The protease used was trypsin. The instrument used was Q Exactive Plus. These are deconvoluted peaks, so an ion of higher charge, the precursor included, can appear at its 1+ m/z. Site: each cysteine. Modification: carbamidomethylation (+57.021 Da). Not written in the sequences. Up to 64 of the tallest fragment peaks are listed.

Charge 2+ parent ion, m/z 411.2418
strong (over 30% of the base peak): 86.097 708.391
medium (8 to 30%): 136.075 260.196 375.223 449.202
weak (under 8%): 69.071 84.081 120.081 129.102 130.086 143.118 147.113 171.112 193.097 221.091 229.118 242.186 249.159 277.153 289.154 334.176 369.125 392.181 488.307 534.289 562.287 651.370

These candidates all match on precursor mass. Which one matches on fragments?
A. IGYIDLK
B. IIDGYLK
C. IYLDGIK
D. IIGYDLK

Which one? A, IGYIDLK.

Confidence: 99%
Ions assigned: imm(K-NH3) = 84.08; imm(L/I) = 86.10; y1-H2O = 129.10; y1-NH3 = 130.09; imm(Y) = 136.08; a2 = 143.12; y1 = 147.11; b2 = 171.11; int. GY-CO = 193.10; int. GY = 221.09; int. ID = 229.12; y2-H2O = 242.19; int. YI-CO = 249.16; y2 = 260.20; int. YI = 277.15; b3 = 334.18; y3 = 375.22; int. YID = 392.18; int. GYID = 449.20; y4 = 488.31; a5 = 534.29; b5 = 562.29; y5 = 651.37; y6 = 708.39